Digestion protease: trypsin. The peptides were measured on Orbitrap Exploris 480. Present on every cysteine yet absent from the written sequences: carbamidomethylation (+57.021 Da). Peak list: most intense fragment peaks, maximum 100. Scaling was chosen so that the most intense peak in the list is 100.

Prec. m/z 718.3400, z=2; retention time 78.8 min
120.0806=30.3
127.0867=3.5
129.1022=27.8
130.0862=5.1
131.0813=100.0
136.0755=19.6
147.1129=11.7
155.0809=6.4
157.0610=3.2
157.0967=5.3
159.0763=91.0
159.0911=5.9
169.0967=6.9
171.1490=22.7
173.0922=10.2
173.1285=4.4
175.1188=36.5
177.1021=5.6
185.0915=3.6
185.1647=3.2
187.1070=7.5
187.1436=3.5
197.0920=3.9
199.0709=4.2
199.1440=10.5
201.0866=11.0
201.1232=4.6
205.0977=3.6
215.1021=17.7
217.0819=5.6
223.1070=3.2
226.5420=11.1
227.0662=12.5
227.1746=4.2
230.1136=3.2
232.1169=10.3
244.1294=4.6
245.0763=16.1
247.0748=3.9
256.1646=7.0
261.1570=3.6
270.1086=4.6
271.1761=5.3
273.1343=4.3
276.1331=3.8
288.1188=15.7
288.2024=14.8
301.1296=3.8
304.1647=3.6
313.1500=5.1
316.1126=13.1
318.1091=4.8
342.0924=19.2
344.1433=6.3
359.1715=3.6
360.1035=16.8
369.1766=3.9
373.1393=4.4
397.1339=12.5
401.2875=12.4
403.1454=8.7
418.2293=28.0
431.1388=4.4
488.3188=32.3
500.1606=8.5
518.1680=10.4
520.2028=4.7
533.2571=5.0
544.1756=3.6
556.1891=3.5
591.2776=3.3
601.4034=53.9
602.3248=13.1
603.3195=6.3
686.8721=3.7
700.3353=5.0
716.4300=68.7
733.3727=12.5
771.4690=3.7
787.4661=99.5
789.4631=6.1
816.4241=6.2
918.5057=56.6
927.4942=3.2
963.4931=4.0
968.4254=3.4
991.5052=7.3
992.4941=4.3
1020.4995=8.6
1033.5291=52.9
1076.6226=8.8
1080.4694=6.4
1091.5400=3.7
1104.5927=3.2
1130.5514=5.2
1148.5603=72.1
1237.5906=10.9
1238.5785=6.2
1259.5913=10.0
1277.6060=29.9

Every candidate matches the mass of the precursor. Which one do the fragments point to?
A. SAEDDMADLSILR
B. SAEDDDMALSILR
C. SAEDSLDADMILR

Answer: A
A count of matched b and y ions gives 15 for A, 13 for B and 9 for C.

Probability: 0.99
Identified fragments: a2+ at 131.0813; b2+ at 159.0763; int(AE-CO) at 173.0922; int(LS-CO) at 173.1285; y1+ at 175.1188; int(AE) at 201.0866; int(LS) at 201.1232; int(ED-CO) at 217.0819; int(ED-H2O) at 227.0662; int(IL) at 227.1746; int(ED) at 245.0763; int(DM) at 247.0748; b3-H2O+ at 270.1086; y2-NH3+ at 271.1761; b3+ at 288.1188; y2+ at 288.2024; int(AED) at 316.1126; int(DMA) at 318.1091; int(EDD-H2O) at 342.0924; int(EDD) at 360.1035; y3+ at 401.2875; b4+ at 403.1454; int(AEDD) at 431.1388; y4+ at 488.3188; b5-H2O+ at 500.1606; b5+ at 518.1680; y5+ at 601.4034; y6+ at 716.4300; y7+ at 787.4661; y8+ at 918.5057; y9+ at 1033.5291; y10-H2O+ at 1130.5514; y10+ at 1148.5603; y11-H2O+ at 1259.5913; y11+ at 1277.6060